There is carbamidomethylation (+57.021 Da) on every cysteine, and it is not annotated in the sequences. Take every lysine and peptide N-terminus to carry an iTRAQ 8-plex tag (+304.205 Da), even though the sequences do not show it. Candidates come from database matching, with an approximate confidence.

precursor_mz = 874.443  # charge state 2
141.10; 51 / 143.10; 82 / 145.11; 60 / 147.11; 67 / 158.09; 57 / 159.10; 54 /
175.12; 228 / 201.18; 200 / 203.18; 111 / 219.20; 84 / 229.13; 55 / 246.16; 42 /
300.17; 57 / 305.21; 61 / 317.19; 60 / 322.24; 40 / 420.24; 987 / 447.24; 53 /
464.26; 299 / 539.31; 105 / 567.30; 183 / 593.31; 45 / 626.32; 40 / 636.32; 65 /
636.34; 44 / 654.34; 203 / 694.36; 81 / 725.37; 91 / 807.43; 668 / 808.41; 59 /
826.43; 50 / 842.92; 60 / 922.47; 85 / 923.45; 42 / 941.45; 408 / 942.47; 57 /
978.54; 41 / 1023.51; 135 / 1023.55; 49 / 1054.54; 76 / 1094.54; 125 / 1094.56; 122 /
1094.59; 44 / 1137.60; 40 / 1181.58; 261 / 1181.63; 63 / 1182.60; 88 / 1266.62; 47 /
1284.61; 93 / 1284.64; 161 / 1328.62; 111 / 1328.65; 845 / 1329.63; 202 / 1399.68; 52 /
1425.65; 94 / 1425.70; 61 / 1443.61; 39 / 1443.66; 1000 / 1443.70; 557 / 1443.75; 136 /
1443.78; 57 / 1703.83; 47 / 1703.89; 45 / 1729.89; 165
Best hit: DFSATDLTEFAAR 99%
Modifications: only the fixed ones | Calculated mass: 1746.8731 Da | Explained intensity: 58% | Bond coverage: 12 of 12 | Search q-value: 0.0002 | From protein: 3-ketoacyl-CoA thiolase, mitochondrial (Acaa2, Q8BWT1) | Order taken from the database: none
Peak assignments: 158.09 [y1-NH3], 175.12 [y1], 229.13 [y2-NH3], 246.16 [y2], 300.17 [y3-NH3], 317.19 [y3], 420.24 [b1], 447.24 [y4-NH3], 464.26 [y4], 539.31 [a2], 567.30 [b2], 593.31 [y5], 636.32 [b3-H2O], 654.34 [b3], 694.36 [y6], 725.37 [b4], 807.43 [y7], 808.41 [b5-H2O], 826.43 [b5], 922.47 [y8], 923.45 [b6-H2O], 941.45 [b6], 1023.51 [y9], 1054.54 [b7], 1094.54 [y10], 1181.58 [y11], 1266.62 [b9-H2O], 1284.64 [b9], 1328.65 [y12]

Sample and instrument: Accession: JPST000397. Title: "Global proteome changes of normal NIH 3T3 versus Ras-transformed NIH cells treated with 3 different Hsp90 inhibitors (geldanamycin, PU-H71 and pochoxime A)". The biological source of the sample is Mus musculus. An isogenic pair of normal and Ras-transformed NIH-3T3 mouse fibroblasts was used to test how three chemically different Hsp90 inhibitors (geldanamycin, PU-H71, pochoxime A) change the proteome, and whether transformed cells are more sensitive. Cells were treated at IC25 doses or with DMSO for 24 h, and the eight conditions were multiplexed with iTRAQ 8-plex in three biological experiments, each fractionated before LC-MS/MS. Recorded for this sample: material: cultured fibroblast cells; time: 24 h treatment; medium: DMEM with 10% fetal bovine serum; mixed in run: normal NIH-3T3 and Ras-transformed NIH-3T3 cells treated with vehicle (DMSO), geldanamycin, PU-H71 or pochoxime A. Enzymatic digestion was performed using trypsin. Measurements were performed with TripleTOF 5600 as the instrument.